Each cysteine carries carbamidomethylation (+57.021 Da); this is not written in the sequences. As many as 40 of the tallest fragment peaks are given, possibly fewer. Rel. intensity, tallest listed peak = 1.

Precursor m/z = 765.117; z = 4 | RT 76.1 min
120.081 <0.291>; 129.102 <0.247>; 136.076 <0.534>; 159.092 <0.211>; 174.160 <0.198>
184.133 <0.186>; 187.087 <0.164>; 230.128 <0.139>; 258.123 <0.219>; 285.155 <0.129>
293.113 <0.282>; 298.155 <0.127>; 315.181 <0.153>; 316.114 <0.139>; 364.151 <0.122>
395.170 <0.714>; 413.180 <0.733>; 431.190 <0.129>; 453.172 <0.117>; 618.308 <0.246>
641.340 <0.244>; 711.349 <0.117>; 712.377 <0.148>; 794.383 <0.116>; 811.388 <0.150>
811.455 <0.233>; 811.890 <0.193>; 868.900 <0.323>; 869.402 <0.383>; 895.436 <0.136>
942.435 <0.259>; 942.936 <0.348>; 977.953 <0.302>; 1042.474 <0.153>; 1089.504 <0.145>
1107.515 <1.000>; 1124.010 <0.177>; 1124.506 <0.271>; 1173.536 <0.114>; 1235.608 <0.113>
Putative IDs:
1) AWGINVAVYEAFDEAWKPDTSGTSSVEK - confident
PTMs: none | Theoretical neutral mass: 3056.4403 Da | Intensity explained: 74% | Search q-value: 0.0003 | Observed mass: 3056.439 Da
Peak identities:
120.081 <0.291> (F immonium); 129.102 <0.247> (y1-H2O); 136.076 <0.534> (Y immonium); 159.092 <0.211> (W immonium); 174.160 <0.198> (?)
184.133 <0.186> (?); 187.087 <0.164> (?); 230.128 <0.139> (a2); 258.123 <0.219> (b2); 285.155 <0.129> (int GIN)
293.113 <0.282> (int YE); 298.155 <0.127> (?); 315.181 <0.153> (int WK); 316.114 <0.139> (int DEA); 364.151 <0.122> (int YEA)
395.170 <0.714> (?); 413.180 <0.733> (?); 431.190 <0.129> (?); 453.172 <0.117> (?); 618.308 <0.246> (y12²⁺)
641.340 <0.244> (b6); 711.349 <0.117> (y13²⁺); 712.377 <0.148> (b7); 794.383 <0.116> (y8); 811.388 <0.150> (y15²⁺)
811.455 <0.233> (?); 811.890 <0.193> (y15²⁺ M+1); 868.900 <0.323> (y16²⁺); 869.402 <0.383> (y16²⁺ M+1); 895.436 <0.136> (y9)
942.435 <0.259> (y17²⁺); 942.936 <0.348> (y17²⁺ M+1); 977.953 <0.302> (y18²⁺); 1042.474 <0.153> (y19²⁺); 1089.504 <0.145> (y11-H2O)
1107.515 <1.000> (y11); 1124.010 <0.177> (y20²⁺); 1124.506 <0.271> (y20²⁺ M+1); 1173.536 <0.114> (y21²⁺); 1235.608 <0.113> (y12)

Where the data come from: The biological source of the sample is Candida albicans. Sample details: strain: SC5314; material: biofilm-derived extracellular vesicles; medium: RPMI 1640 with HEPES; time: 48 h biofilm growth. Digestion: trypsin. Spectra were acquired on Q Exactive HF.